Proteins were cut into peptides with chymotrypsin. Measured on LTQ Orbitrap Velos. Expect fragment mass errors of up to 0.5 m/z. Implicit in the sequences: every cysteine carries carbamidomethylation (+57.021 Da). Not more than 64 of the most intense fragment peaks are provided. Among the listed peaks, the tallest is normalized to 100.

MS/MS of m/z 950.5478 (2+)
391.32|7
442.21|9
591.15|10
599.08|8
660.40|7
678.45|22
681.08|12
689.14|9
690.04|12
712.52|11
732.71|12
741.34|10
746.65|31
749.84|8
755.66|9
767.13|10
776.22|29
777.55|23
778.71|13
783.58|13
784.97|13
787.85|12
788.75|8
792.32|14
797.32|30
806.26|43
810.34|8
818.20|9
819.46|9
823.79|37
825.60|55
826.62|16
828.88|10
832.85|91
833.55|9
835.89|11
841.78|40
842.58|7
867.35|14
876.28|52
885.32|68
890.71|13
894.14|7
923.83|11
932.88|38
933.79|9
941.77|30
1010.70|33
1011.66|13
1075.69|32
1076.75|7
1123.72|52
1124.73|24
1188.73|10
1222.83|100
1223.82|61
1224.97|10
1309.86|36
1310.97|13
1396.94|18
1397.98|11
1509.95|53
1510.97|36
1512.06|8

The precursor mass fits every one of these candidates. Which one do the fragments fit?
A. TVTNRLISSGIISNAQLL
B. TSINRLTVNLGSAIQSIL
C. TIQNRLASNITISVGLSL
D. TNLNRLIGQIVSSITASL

D, namely TNLNRLIGQIVSSITASL.

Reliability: 0.99
Fragment matches: 391.32 y_4, 678.45 y_7 +SSI, 777.55 y_8 +V, 890.71 y_9 +I, 1075.69 y_11 +GQ, 1188.73 y_12 +I, 712.52 b_6, 825.60 b_7 +I, 1010.70 b_9 +GQ, 1123.72 b_10 +I, 1222.83 b_11 +V, 1309.86 b_12 +S, 1396.94 b_13 +S, 1509.95 b_14 +I, 755.66 b_14++, 806.26 b_15++ +T, 841.78 b_16++ +A, 885.32 b_17++ +S, 660.40 y_7-H2O, 941.77 precursor-H2O++, 778.71 y_8 iso1, 826.62 b_7 iso1, 1011.66 b_9 iso1, 1076.75 y_11 iso1, 1124.73 b_10 iso1, 1223.82 b_11 iso1, 1310.97 b_12 iso1, 1397.98 b_13 iso1, 1510.97 b_14 iso1